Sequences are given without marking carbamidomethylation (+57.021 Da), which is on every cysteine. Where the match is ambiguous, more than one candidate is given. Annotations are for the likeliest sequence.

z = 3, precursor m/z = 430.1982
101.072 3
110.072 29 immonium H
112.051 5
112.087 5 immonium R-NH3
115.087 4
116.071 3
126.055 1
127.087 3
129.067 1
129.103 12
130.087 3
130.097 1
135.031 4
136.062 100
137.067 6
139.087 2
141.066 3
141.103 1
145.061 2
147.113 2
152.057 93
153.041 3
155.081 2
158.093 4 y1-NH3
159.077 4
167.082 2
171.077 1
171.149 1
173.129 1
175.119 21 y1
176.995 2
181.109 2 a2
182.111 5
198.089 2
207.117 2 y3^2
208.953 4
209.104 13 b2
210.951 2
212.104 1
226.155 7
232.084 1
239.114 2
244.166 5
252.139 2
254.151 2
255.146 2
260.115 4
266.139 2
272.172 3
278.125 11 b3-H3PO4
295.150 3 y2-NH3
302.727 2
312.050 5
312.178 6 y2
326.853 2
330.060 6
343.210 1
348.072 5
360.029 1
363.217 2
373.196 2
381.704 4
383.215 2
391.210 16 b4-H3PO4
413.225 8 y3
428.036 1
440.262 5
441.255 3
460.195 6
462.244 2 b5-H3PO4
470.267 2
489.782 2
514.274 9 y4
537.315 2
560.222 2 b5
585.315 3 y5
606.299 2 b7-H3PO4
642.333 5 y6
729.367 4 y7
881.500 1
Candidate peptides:
1. HAS(ph)IASGATTHR (0.99)
PTMs: phosphorylation on S3; Calculated mass: 1287.5721 Da; Error: +0.5 ppm; Intensity explained: 29%; Cleavages seen: 8 of 11; Source protein: Nuclear condensin complex subunit 3 (NCU06216, Q7SBA7); Protein positions: 978-989; Species: Neurospora crassa; Precursor neutral mass: 1287.573 Da

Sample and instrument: Sample: Neurospora crassa. Experimental condition: strain: FGSC 2489; genotype: wild type; medium: Vogel's salts, pre-grown on 2% sucrose; treatment: D-xylose; dose: 2 mM; time: 2 minute; extract: IMAC phosphopeptide enrichment. Proteins were subjected to digestion with trypsin. The data come from Q Exactive.